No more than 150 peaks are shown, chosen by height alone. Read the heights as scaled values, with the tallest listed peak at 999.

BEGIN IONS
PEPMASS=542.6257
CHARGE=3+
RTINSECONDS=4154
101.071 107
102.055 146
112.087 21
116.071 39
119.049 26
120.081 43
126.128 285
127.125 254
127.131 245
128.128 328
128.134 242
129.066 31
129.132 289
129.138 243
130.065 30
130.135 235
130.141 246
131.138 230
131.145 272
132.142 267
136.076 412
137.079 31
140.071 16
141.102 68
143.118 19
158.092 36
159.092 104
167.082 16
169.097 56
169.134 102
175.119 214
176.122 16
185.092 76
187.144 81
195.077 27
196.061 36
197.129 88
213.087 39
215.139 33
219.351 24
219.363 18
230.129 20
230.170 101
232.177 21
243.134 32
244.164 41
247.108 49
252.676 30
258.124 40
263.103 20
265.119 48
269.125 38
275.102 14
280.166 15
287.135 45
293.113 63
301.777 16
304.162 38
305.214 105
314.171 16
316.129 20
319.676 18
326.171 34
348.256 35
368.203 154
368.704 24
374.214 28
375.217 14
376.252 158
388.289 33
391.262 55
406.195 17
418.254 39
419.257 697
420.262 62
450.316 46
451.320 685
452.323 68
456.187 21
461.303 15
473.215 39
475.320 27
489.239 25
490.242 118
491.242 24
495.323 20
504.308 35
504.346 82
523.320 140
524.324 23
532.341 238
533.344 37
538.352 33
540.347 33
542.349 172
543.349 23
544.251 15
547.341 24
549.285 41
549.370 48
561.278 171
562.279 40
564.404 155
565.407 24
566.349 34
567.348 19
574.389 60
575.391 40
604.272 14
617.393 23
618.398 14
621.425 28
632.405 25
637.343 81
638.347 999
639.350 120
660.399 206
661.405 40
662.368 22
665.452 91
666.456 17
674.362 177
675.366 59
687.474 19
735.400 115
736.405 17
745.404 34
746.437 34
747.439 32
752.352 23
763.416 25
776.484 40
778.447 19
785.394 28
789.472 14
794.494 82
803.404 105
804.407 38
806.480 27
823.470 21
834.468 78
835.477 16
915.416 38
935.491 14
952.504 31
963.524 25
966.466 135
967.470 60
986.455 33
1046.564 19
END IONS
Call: (+304.21)-NIQYELAWER (0.99)
Chemical formula: C68[13C]7H113N17[15N]2O21 | Calculated mass: 1624.8534 Da | Matched intensity: 54% | Neutral mass: 1624.855 Da
Fragment assignments:
* 101.071 = Imm-Q
* 102.055 = Imm-E
* 112.087 = Imm-R-NH3
* 126.128 = reporter ion
* 127.125 = reporter ion
* 127.131 = reporter ion
* 128.128 = reporter ion
* 128.134 = reporter ion
* 129.132 = reporter ion
* 129.138 = reporter ion
* 130.135 = reporter ion
* 130.141 = reporter ion
* 131.138 = reporter ion
* 131.145 = reporter ion
* 132.142 = reporter ion
* 136.076 = Imm-Y
* 137.079 = Imm-Y M+1
* 158.092 = y1-NH3+
* 159.092 = Imm-W
* 175.119 = y1+
* 176.122 = y1+ M+1
* 287.135 = y2-NH3+
* 304.162 = y2+
* 305.214 = cleaved tag
* 314.171 = internal ELA
* 391.262 = a1+
* 406.195 = internal YEL
* 419.257 = b1+
* 420.262 = b1+ M+1
* 473.215 = y3-NH3+
* 490.242 = y3+
* 491.242 = y3+ M+1
* 504.346 = a2+
* 532.341 = b2+
* 533.344 = b2+ M+1
* 544.251 = y4-NH3+
* 561.278 = y4+
* 562.279 = y4+ M+1
* 632.405 = a3+
* 660.399 = b3+
* 661.405 = b3+ M+1
* 674.362 = y5+
* 675.366 = y5+ M+1
* 785.394 = y6-H2O+
* 803.404 = y6+
* 804.407 = y6+ M+1
* 823.470 = b4+
* 952.504 = b5+
* 966.466 = y7+
* 967.470 = y7+ M+1
Probable second peptide in the scan: (+304.21)-AFDPVETIK(+304.21), charge 3, m/z 543.32; its peaks: y1+ 451.320, b2+ 523.320, y2+ 564.404, b3+ 638.347, y3+ 665.452, b4+ 735.400, y4+ 794.494, b5+ 834.468

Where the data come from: Sample from Arabidopsis thaliana. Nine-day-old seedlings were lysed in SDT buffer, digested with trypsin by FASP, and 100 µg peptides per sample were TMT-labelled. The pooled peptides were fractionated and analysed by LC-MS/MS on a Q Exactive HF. Experimental condition: material: seedlings; medium: MS solid medium. Protease used: trypsin. The instrument in this experiment was Q Exactive HF; ions were fragmented by HCD.